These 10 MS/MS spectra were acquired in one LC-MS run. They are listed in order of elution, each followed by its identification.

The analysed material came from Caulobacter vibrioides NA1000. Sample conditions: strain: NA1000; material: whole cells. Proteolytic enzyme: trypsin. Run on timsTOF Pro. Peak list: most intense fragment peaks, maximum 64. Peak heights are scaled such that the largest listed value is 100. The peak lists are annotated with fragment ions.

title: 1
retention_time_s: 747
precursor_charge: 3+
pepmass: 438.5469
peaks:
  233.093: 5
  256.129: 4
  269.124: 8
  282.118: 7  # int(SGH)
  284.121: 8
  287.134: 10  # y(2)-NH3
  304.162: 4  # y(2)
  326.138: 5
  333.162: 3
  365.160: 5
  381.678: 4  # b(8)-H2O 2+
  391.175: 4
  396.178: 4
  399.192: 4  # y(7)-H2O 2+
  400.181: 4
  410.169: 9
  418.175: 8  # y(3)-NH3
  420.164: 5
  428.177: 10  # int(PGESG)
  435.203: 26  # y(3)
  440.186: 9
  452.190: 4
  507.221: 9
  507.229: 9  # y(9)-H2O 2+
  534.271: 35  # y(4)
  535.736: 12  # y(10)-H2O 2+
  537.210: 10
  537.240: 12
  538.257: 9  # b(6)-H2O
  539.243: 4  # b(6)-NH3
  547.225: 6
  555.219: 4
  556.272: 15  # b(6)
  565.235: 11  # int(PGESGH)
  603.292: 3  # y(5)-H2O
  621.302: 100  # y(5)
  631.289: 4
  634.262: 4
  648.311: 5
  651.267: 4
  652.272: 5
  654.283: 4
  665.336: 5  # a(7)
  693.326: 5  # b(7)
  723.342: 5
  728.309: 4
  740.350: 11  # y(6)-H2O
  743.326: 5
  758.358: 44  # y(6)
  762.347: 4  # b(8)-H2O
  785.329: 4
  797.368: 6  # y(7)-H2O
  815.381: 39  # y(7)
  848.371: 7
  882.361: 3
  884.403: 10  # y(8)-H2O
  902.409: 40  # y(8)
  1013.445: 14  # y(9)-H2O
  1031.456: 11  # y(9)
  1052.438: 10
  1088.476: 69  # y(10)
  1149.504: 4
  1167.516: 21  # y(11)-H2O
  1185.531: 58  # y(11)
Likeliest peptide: KPGESGHSVMER (confidence 99%)
Cleavages seen: 10 of 11
Observed mass: 1312.619 Da
Order taken from the database: E11-R12

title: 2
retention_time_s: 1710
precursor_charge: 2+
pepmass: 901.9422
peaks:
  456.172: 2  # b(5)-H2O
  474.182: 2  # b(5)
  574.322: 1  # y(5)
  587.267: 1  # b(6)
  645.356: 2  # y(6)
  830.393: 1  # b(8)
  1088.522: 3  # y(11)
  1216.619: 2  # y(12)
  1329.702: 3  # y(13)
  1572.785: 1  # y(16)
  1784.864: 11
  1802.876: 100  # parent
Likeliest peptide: ETGADLKDAAGEAGQELK (confidence 90%)
Cleavages seen: 7 of 17
Observed mass: 1801.870 Da
Order taken from the database: E1-T2, G3-D5, A9-E12, G14-K18

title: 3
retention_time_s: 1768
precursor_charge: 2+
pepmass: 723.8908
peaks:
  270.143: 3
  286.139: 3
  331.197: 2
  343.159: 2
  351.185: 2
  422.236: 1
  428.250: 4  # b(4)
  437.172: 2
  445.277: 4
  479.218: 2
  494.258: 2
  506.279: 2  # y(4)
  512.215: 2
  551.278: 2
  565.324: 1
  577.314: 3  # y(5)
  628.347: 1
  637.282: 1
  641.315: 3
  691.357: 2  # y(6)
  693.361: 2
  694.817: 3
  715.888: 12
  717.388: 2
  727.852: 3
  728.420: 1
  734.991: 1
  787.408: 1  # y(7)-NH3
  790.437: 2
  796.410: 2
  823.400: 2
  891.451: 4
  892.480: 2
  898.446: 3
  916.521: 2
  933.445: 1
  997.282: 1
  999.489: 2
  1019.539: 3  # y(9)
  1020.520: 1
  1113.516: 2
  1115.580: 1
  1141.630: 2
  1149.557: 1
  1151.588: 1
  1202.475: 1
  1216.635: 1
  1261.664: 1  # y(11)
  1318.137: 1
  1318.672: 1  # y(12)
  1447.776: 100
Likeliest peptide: KGLEQSINAMTVR (confidence 90%)
Cleavages seen: 6 of 12
Observed mass: 1445.767 Da
Order taken from the database: L3-E4, Q5-I7, M10-R13

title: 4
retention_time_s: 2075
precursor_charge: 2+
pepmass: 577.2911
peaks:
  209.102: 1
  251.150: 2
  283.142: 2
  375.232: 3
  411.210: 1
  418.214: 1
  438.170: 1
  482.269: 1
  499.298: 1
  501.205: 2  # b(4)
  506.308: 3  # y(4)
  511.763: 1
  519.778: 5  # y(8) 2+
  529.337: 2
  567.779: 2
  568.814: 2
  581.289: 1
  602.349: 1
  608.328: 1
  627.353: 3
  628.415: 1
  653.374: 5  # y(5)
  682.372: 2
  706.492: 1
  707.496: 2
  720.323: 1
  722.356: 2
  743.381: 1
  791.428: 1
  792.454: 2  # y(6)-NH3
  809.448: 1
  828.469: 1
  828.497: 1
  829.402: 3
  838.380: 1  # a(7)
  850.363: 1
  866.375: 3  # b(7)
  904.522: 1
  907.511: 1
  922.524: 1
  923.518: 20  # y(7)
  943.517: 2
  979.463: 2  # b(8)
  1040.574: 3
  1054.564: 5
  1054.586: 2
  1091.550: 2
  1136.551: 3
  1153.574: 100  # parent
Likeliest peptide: DDNRFAFLR (confidence 99%)
Cleavages seen: 6 of 8
Observed mass: 1152.568 Da
Order taken from the database: N3-R4, A6-F7

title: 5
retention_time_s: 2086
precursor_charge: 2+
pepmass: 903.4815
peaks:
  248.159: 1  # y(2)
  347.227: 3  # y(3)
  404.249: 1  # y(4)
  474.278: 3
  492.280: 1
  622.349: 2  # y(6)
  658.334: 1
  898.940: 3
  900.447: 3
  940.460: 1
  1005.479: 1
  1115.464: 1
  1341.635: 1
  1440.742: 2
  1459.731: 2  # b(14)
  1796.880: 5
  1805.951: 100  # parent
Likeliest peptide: ALTSFPDRAPQFAGVTK (confidence 90%)
Cleavages seen: 4 of 16
Observed mass: 1804.948 Da
Order taken from the database: A1-Q11, F12-A13, T16-K17

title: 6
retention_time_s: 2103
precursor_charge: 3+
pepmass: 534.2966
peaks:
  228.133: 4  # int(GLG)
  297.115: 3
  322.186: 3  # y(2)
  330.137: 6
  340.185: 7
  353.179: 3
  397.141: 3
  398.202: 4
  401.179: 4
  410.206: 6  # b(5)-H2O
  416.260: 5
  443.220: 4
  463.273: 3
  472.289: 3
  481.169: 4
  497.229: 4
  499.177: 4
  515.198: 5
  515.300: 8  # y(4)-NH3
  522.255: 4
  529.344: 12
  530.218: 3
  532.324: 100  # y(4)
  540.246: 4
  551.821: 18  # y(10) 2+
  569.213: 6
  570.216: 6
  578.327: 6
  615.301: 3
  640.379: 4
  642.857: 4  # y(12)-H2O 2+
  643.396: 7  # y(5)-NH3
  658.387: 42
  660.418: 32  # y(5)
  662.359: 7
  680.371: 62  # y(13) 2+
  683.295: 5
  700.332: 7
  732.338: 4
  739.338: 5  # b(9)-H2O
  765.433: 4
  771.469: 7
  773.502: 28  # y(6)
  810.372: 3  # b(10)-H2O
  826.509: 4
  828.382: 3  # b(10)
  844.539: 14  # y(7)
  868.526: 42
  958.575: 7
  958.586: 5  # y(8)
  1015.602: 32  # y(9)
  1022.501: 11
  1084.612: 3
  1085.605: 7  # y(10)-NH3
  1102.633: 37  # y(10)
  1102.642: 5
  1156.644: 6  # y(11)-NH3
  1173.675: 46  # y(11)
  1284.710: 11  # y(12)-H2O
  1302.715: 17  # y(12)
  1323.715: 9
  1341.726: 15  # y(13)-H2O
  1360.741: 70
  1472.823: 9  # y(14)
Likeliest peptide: AGLGEASGNALKPIFR (confidence 99%)
Cleavages seen: 12 of 15
Observed mass: 1599.868 Da
Order taken from the database: A1-G2, P13-I14, F15-R16

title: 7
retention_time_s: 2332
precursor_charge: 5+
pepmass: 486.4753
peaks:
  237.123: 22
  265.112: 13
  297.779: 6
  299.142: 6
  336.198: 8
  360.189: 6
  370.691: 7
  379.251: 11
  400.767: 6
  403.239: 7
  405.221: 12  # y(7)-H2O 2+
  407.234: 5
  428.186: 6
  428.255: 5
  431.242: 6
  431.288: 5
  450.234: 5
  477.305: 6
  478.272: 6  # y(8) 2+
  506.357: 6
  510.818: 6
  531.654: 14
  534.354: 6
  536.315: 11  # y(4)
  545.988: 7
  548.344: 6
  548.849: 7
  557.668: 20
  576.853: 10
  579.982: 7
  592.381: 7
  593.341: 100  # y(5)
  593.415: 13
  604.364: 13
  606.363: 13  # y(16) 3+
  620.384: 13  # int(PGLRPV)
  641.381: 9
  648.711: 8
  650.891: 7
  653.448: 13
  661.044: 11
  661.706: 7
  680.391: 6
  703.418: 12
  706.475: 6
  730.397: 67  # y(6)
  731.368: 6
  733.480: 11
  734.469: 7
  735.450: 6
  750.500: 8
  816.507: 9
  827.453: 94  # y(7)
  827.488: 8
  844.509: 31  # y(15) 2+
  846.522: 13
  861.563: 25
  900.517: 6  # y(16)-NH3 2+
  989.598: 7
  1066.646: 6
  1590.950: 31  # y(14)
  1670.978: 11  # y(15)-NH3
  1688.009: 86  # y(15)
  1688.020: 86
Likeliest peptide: ALTYYEPGLRPVLKPHGFLTR (confidence 90%)
Cleavages seen: 8 of 20
Observed mass: 2427.340 Da
Order taken from the database: A1-Y5, G8-L13, F18-R21

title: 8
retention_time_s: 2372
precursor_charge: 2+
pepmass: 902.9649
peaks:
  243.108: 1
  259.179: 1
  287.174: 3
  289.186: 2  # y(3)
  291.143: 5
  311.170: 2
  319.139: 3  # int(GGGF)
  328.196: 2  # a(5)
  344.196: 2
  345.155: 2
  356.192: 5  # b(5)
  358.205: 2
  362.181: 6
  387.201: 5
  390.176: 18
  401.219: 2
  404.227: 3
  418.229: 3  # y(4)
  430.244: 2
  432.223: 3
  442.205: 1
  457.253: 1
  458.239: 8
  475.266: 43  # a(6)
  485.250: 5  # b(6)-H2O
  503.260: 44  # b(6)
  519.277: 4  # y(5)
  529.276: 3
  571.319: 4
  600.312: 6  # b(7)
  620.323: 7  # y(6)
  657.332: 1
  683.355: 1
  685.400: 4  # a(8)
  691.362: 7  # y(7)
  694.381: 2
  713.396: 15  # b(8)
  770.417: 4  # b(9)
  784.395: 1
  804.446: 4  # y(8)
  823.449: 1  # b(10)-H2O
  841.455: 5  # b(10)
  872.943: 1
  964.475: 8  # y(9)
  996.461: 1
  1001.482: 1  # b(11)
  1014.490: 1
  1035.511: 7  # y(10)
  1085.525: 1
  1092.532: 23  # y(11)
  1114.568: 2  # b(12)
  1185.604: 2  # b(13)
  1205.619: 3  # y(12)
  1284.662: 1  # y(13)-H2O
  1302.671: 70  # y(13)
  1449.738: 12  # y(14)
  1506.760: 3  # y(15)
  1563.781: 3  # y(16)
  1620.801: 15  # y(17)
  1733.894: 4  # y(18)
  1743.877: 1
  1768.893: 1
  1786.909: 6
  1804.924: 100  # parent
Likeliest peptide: ALGGGFPIGAC(cam)LATTEAAK (confidence 99%)
Cleavages seen: 16 of 18
Observed mass: 1803.915 Da
Order taken from the database: A17-K19

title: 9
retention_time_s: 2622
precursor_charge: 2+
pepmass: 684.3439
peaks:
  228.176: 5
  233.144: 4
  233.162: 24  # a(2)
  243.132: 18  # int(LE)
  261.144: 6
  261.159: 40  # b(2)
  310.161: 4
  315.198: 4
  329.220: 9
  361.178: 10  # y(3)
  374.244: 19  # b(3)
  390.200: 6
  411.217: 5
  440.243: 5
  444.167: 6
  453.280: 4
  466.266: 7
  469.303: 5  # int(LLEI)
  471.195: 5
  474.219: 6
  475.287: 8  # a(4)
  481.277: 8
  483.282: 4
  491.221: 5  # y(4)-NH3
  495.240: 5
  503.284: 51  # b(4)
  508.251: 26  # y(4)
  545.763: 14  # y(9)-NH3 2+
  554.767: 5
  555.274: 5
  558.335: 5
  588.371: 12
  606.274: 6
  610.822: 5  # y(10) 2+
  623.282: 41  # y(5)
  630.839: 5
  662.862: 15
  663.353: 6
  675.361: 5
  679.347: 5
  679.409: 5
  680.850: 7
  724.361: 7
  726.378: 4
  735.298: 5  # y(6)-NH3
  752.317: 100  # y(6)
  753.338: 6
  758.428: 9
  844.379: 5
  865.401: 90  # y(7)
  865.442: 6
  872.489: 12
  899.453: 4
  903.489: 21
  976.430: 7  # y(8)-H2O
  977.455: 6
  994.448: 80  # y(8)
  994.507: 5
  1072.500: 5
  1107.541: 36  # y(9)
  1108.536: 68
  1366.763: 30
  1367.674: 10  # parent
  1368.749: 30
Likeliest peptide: FLLEIEDFEGR (confidence 99%)
Cleavages seen: 8 of 10
Observed mass: 1366.673 Da
Order taken from the database: E9-R11

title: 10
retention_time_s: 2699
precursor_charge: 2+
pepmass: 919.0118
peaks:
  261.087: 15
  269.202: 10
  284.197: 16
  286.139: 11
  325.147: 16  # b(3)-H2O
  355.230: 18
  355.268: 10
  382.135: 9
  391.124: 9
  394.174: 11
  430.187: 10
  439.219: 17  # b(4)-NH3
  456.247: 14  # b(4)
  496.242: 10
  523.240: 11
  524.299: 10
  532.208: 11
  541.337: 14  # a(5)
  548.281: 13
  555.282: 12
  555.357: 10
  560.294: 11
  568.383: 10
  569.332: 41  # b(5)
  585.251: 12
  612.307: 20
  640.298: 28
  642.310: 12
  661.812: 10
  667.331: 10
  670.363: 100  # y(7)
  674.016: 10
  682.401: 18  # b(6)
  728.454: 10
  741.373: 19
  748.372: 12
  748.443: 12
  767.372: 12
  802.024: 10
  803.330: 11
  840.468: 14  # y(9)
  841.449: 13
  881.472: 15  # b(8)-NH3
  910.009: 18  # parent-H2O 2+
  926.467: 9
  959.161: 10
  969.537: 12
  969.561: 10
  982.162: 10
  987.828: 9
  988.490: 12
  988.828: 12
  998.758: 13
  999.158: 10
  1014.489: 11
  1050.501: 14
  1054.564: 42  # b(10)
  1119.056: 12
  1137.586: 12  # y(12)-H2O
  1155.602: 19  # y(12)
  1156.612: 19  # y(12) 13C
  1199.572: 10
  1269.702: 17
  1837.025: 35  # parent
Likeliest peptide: QVDLLITDVGLPGGLNGR (confidence 90%)
Cleavages seen: 6 of 17
Observed mass: 1836.009 Da
Order taken from the database: Q1-L4, T7-V9, P12-R18